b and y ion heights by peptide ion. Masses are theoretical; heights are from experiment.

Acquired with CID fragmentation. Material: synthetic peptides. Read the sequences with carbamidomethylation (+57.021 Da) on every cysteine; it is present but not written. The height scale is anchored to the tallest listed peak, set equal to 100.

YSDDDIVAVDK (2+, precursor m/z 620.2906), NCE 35
251.10 : 20% b2, 262.14 : 26% y2, 361.21 : 13% y3, 366.13 : 5% b3,
380.22 : 1% y7^2, 432.25 : 50% y4, 481.16 : 21% b4, 495.24 : 1% y9^2,
531.31 : 43% y5, 538.76 : 3% y10^2, 596.18 : 14% b5, 644.40 : 18% y6,
709.27 : 12% b6, 759.42 : 22% y7, 808.34 : 18% b7, 874.45 : 22% y8,
879.37 : 11% b8, 978.44 : 30% b9, 989.48 : 100% y9, 1076.51 : 28% y10,
1093.47 : 3% b10

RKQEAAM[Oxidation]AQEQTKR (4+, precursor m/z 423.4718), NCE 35
175.12 : 15% y1, 266.66 : 8% y4^2, 271.66 : 15% b4^2, 277.81 : 15% b7^3,
285.20 : 31% b2, 303.21 : 15% y2, 307.17 : 54% b5^2, 331.19 : 8% y5^2,
342.69 : 38% b6^2, 344.17 : 8% b9^3, 360.18 : 15% y9^3, 387.19 : 23% b10^3,
395.21 : 15% y6^2, 404.26 : 54% y3, 413.26 : 15% b3, 430.73 : 46% y7^2,
451.73 : 31% b8^2, 463.56 : 31% b12^3, 504.25 : 100% y8^2, 512.26 : 15% y13^3,
515.76 : 23% b9^2, 532.32 : 38% y4, 539.77 : 77% y9^2, 542.30 : 15% b4,
575.29 : 31% y10^2, 580.28 : 15% b10^2, 613.34 : 15% b5, 639.81 : 15% y11^2,
644.31 : 8% b11^2, 661.36 : 38% y5

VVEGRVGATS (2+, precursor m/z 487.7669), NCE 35
199.14 : 33% b2, 207.10 : 7% y2, 278.13 : 2% y3, 328.19 : 6% b3,
335.16 : 1% y4, 385.21 : 1% b4, 388.70 : 15% y8^2, 434.22 : 5% y5,
435.25 : 36% b9^2, 438.23 : 9% y9^2, 541.31 : 5% b5, 590.33 : 1% y6,
640.38 : 6% b6, 647.35 : 22% y7, 697.40 : 6% b7, 768.44 : 14% b8,
776.39 : 100% y8, 869.48 : 2% b9, 875.46 : 2% y9

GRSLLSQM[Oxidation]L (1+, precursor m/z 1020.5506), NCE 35
301.16 : 4% b3, 407.20 : 9% y3, 414.25 : 9% b4, 494.23 : 30% y4,
527.33 : 22% b5, 607.31 : 22% y5, 614.36 : 26% b6, 720.40 : 17% y6,
742.42 : 57% b7, 807.43 : 17% y7, 889.46 : 100% b8, 963.53 : 9% y8

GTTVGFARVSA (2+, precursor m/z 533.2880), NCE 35
159.08 : 2% b2, 177.09 : 8% y2, 252.15 : 1% y5^2, 260.12 : 2% b3,
276.16 : 6% y3, 354.20 : 1% y7^2, 359.19 : 15% b4, 395.71 : 4% b8^2,
403.73 : 4% y8^2, 416.21 : 7% b5, 432.26 : 26% y4, 445.25 : 41% b9^2,
454.25 : 15% y9^2, 488.76 : 70% b10^2, 503.29 : 29% y5, 504.78 : 28% y10^2,
563.28 : 6% b6, 634.32 : 6% b7, 650.36 : 27% y6, 707.38 : 100% y7,
790.42 : 19% b8, 806.45 : 12% y8, 889.49 : 36% b9, 907.50 : 3% y9

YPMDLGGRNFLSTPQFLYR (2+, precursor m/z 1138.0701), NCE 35
598.33 : 1% y4, 771.41 : 2% y12^2, 823.45 : 10% y6, 828.44 : 4% y14^2,
884.98 : 100% y15^2, 890.42 : 4% b8, 924.49 : 4% y7, 942.49 : 18% y16^2,
1004.46 : 2% b9, 1008.01 : 5% y17^2, 1011.53 : 6% y8, 1056.54 : 3% y18^2,
1124.61 : 3% y9, 1264.61 : 3% b11, 1271.68 : 4% y10, 1351.65 : 1% b12,
1385.72 : 6% y11, 1452.69 : 3% b13

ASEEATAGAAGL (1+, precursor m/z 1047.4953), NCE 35
417.16 : 2% b4, 459.26 : 4% y6, 488.20 : 2% b5, 560.30 : 7% y7,
589.25 : 2% b6, 631.34 : 2% y8, 660.28 : 16% b7, 717.30 : 9% b8,
760.38 : 4% y9, 788.34 : 55% b9, 859.38 : 100% b10, 889.43 : 2% y10,
916.40 : 42% b11

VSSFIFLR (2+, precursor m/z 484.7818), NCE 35
175.12 : 16% y1, 187.11 : 34% b2, 274.14 : 3% b3, 288.20 : 12% y2,
391.73 : 16% y6^2, 421.21 : 12% b4, 435.27 : 62% y3, 534.29 : 25% b5,
548.36 : 47% y4, 681.36 : 6% b6, 695.42 : 25% y5, 782.46 : 100% y6,
794.44 : 9% b7, 869.49 : 16% y7